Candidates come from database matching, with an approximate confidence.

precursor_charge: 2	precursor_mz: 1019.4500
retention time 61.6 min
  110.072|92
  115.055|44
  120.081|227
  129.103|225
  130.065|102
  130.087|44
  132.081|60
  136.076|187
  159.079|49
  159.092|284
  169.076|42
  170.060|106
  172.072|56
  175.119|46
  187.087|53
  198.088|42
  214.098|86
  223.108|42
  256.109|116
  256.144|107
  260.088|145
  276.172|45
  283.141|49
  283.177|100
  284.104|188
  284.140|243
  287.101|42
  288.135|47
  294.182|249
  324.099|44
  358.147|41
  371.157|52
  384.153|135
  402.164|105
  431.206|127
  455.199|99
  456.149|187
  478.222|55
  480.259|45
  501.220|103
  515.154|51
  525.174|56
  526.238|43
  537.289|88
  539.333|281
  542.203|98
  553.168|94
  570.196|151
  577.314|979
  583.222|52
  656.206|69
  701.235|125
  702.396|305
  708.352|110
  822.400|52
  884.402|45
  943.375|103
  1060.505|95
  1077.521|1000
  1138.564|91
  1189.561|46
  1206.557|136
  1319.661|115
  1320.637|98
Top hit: WNGDNMLEPSANMPWFK selected as M+1, probability 90%
Formula: C92H129N23O26S2 | Calculated monoisotopic mass: 2035.8921 Da | Intensity explained: 59% | Bonds covered: 9 of 16
Annotation:
1077.521,y9
577.314,y4
159.092,imm. W
294.182,y2
284.140,int(PW)
120.081,imm. F
129.103,y1-18
284.104,b2-17
456.149,b4-17
570.196,b5-17
1206.557,y10
431.206,int(PWF)
701.235,b6-17
1319.661,y11
708.352,y5
256.144,int(PW-28)
943.375,b8-17
1060.505,y9-17
172.072,int(NG)
822.400,y6
480.259,y3
276.172,y2-18
130.087,y1-17
287.101,int(NGD)
358.147,b3

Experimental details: The material is from Homo sapiens. Precursor fragmentation: HCD.